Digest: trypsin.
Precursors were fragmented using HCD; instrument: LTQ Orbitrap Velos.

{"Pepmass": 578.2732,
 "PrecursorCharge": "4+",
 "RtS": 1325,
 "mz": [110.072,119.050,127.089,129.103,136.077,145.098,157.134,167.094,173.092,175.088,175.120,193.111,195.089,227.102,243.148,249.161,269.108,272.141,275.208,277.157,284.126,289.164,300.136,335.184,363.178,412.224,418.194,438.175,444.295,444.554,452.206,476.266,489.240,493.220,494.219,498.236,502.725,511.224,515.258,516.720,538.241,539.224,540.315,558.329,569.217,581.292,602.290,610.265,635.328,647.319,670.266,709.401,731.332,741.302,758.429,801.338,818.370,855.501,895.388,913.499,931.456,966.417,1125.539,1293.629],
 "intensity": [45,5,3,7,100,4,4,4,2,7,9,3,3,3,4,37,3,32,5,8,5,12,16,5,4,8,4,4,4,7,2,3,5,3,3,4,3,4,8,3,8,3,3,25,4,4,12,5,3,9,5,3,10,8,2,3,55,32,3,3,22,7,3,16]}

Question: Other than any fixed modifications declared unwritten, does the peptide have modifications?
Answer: No, none to report.

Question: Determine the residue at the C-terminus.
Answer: It is arginine (R).

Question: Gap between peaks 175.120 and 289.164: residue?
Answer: The residue mass of asparagine (N) is 114.043, which matches the gap of 114.044.

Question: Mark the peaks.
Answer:
110.07 imm H
136.08 imm Y
145.10 internal-AT-CO
167.09 internal-GH-CO
173.09 internal-AT
175.12 y1+
195.09 internal-GH
227.10 internal-PE
249.16 a2+
269.11 internal-HM
272.14 y2-NH3+
277.16 b2+
289.16 y2+
363.18 internal-PAGH
438.18 internal-GNEH
476.27 internal-PAGHI
498.24 b14+++
515.26 y4+
602.29 y5+
647.32 y12++
731.33 y6+
801.34 y7-NH3+
818.37 y7+
931.46 y8+
1125.54 y10+
1293.63 y12+

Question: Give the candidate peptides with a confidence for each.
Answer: YLATGNEHMPAGHISESPENR
ID confidence: 0.90
Alternative assignments: none

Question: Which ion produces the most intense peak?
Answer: m/z 136.077 is assigned as imm Y, that is, the immonium ion of tyrosine.